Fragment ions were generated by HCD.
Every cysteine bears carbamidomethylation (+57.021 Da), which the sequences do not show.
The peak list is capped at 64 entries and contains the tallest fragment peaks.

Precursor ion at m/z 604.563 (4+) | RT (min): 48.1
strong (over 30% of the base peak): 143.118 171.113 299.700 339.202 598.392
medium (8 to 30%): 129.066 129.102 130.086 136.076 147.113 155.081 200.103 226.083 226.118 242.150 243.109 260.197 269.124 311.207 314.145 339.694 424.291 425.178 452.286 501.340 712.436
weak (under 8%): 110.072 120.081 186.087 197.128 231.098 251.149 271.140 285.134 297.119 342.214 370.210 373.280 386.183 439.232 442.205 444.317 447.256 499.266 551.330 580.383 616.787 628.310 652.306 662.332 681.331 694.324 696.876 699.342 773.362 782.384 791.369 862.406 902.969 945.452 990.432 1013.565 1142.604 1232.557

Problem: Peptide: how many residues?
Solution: Number of residues: 23.

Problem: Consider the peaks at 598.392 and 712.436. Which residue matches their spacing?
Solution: The spacing comes out at 114.044. That corresponds to asparagine (N), residue mass 114.043.

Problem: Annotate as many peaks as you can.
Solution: {"y1 +K": 147.113, "y2 +I": 260.197, "y3 +L": 373.280, "y4 +A": 444.317, "y5 +G": 501.340, "y6 +P": 598.392, "y6++": 299.700, "y7 +N": 712.436, "y10 +ATE": 1013.565, "y11 +E": 1142.604, "y13++ +HL": 696.876, "b2 +AV": 171.113, "b3 +A": 242.150, "b5 +GA": 370.210, "y1-H2O": 129.102, "y1-NH3": 130.086, "b12-H2O++": 628.310, "a2": 143.118, "a5": 342.214, "int AG": 129.066, "int PG": 155.081, "int AN": 186.087, "int AGA": 200.103, "int PGA": 226.118, "int TE": 231.098, "int NQ": 243.109, "int HL": 251.149, "int NPG": 269.124, "int FH": 285.134, "int ANQ": 314.145, "int PGAL": 339.202, "int TFH": 386.183, "int PGALI": 452.286, "int TFHL": 499.266, "immonium H": 110.072, "immonium F": 120.081, "immonium Y": 136.076}

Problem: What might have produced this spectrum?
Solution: {"AVAGANQYTFHLEATENPGALIK": "99%"}

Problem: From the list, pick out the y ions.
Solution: y1, y2, y3, y4, y5, y6, y7, y10, y11 and y13.